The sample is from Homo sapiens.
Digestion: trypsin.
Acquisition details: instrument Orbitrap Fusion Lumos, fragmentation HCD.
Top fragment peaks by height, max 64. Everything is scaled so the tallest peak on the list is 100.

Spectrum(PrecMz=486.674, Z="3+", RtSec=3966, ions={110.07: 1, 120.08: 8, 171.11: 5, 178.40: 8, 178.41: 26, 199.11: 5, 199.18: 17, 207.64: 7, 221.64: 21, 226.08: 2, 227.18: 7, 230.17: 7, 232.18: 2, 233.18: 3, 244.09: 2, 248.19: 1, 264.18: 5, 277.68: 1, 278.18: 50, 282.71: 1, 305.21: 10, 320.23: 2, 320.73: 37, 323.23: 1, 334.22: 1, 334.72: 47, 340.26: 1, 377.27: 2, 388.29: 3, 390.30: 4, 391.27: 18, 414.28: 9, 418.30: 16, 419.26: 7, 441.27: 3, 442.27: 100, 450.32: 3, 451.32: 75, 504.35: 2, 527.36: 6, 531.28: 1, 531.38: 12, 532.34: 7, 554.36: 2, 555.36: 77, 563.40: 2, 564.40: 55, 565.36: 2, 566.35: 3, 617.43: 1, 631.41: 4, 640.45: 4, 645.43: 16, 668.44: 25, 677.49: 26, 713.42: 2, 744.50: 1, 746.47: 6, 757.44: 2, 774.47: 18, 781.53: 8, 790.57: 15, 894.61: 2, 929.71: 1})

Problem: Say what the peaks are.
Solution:
immonium H: 110.07
int. LI-28: 199.18
b1(2+): 221.64
int. LI: 227.18
b2(2+): 278.18
y2(2+): 282.71
whole tag: 305.21
b3(2+): 334.72
int. LIL: 340.26
b4(2+): 391.27
a1: 414.28
b1: 442.27
y1: 451.32
b6(2+): 504.35
a2: 527.36
b2: 555.36
y2: 564.40
a3: 640.45
b3: 668.44
y3: 677.49
b4: 781.53
y4: 790.57
b5: 894.61

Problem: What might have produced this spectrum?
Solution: [TMTpro]-HLILLIK[TMTpro] (99%)